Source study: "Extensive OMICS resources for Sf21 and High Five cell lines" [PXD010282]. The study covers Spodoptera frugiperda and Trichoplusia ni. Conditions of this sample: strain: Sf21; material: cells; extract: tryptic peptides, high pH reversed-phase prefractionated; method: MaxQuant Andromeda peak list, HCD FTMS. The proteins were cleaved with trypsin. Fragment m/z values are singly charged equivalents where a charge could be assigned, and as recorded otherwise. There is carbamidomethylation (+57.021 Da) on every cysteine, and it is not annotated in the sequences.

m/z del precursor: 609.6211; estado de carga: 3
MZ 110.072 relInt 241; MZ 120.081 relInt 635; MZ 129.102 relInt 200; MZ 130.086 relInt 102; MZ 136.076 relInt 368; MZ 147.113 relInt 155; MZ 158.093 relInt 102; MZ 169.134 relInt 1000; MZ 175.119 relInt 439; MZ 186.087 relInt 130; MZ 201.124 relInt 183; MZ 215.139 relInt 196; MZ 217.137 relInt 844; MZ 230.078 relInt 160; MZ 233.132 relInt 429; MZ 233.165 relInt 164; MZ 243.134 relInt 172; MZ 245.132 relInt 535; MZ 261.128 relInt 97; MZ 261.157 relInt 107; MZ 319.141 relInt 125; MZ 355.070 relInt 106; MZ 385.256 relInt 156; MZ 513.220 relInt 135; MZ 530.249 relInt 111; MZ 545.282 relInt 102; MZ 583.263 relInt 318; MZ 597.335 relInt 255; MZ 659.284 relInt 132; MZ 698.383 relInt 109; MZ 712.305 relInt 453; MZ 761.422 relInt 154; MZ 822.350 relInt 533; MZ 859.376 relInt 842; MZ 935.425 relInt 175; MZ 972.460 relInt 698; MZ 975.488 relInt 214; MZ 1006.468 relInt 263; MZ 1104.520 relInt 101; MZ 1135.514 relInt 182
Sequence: M[+15.9949]IFGNIEAIYEW[+31.9898]HR
Match confidence: 0.90
Modifications: oxidation on M1 and dioxidation on W12
Theoretical neutral mass: 1825.8458 Da
Cleavages seen: 8 of 13
Neutral mass: 1825.841 Da
Order not shown by the fragments: M1-I2, F3-I6, W12-H13
Explained peaks: 175.119 y1+, 530.249 y3+, 659.284 y4+, 822.350 y5+, 935.425 y6+, 1006.468 y7+, 1135.514 y8+, 261.128 b2+, 158.093 y1-NH3+, 513.220 y3-NH3+, 233.132 a2+, 319.141 int. FGN, 110.072 imm. H, 120.081 imm. F, 136.076 imm. Y